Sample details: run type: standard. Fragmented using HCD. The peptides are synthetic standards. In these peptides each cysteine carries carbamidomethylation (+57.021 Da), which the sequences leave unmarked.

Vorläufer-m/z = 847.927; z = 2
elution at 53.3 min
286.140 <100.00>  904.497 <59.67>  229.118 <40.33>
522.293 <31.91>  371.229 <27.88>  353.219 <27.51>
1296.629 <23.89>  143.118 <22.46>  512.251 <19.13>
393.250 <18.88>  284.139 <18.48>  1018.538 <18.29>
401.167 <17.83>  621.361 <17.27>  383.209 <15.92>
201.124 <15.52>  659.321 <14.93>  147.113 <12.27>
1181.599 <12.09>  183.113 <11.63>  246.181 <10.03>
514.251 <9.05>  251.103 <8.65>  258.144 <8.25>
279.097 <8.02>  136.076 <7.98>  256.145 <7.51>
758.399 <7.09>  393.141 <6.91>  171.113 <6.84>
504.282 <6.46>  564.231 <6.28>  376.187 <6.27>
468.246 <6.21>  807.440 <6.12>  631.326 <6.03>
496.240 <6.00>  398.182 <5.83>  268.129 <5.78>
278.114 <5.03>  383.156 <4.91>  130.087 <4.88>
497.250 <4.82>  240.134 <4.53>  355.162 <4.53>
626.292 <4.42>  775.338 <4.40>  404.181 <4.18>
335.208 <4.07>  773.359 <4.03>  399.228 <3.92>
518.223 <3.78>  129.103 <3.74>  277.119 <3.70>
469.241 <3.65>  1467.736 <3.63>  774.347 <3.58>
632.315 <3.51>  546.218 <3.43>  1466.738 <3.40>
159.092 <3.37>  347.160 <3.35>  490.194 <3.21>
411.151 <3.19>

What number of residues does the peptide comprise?
14 residues long.

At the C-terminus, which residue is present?
K (lysine).

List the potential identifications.
- LDGIDYNPWVEFVK (99%)

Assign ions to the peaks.
286.14: b3
904.50: y7
229.12: b2
522.29: y4
371.23: a4
1296.63: y10
143.12: int(GI-CO)
512.25: int(PWVE)
393.25: y3
284.14: int(PW)
1018.54: y8
401.17: int(DGID)
621.36: y5
383.21: int(PWV)
201.12: a2
659.32: int(PWVEF)
147.11: y1
1181.60: y9
246.18: y2
514.25: b5
251.10: int(DY-CO)
258.14: a3
279.10: int(DY)
136.08: Y immonium
256.15: int(PW-CO)
393.14: int(DYN)
171.11: int(GI)
504.28: y4-H2O
376.19: int(VEF)
807.44: y6
496.24: b5-H2O
398.18: int(NPW)
268.13: b3-H2O
278.11: int(YN)
130.09: y1-NH3
497.25: int(NPWV)
399.23: b4
129.10: y1-H2O
277.12: int(EF)
1467.74: y12 isotope
1466.74: y12
159.09: W immonium
490.19: int(DYNP)

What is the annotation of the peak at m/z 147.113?
It is y1 at m/z 147.113: the last residue (K), charge 1+.

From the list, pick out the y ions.
y1, y2, y3, y4, y5, y6, y7, y8, y9, y10 and y12.

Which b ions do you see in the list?
b2, b3, b4 and b5.

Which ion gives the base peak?
The peak at m/z 286.140 belongs to b3, i.e. the first 3 residues (LDG), charge 1+.